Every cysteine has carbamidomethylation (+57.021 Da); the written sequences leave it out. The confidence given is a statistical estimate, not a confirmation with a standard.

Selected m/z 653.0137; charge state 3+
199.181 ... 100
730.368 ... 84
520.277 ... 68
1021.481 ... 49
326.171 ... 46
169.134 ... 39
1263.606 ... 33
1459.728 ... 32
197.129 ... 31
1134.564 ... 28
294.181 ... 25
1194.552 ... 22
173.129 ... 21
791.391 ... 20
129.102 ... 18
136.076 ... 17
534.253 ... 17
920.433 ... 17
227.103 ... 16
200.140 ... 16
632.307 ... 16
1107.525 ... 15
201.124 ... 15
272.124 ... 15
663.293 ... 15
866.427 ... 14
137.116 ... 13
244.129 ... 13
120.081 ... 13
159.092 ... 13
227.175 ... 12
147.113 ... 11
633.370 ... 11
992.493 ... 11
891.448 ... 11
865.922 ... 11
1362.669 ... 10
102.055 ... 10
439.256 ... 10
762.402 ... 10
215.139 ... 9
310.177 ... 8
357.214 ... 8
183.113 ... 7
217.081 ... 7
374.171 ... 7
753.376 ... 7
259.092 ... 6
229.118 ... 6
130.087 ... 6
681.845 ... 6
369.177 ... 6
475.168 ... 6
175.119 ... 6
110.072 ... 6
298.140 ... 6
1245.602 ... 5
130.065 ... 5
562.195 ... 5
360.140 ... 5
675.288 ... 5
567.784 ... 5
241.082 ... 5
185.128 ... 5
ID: IIDGVPVEITEKETREE (prob. 0.99)
Modifications: none
From protein: Periostin (POSTN, Q15063)
Stretches of unproven order: D3-V5, T14-E17
What each peak is: 102.055 imm E; 169.134 int(VP-CO); 197.129 int(VP); 199.181 a_2; 201.124 int(ID-CO); 215.139 int(IT); 227.175 b_2; 229.118 int(ID); 259.092 y_2-H2O; 272.124 int(DGV); 326.171 int(PVE); 369.177 int(DGVP); 439.256 int(PVEI); 534.253 y_4; 567.784 y_9²⁺; 632.307 y_10²⁺; 663.293 y_5; 681.845 y_11²⁺; 730.368 y_12²⁺; 791.391 y_6; 865.922 y_15²⁺; 866.427 y_15²⁺ M+1; 920.433 y_7; 1021.481 y_8; 1134.564 y_9; 1245.602 y_10-H2O; 1263.606 y_10; 1362.669 y_11; 1459.728 y_12

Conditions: The analysed material came from Homo sapiens. Sample conditions: material: breast tumour tissue (FFPE) spiked with super-SILAC mix. Fragmentation = HCD.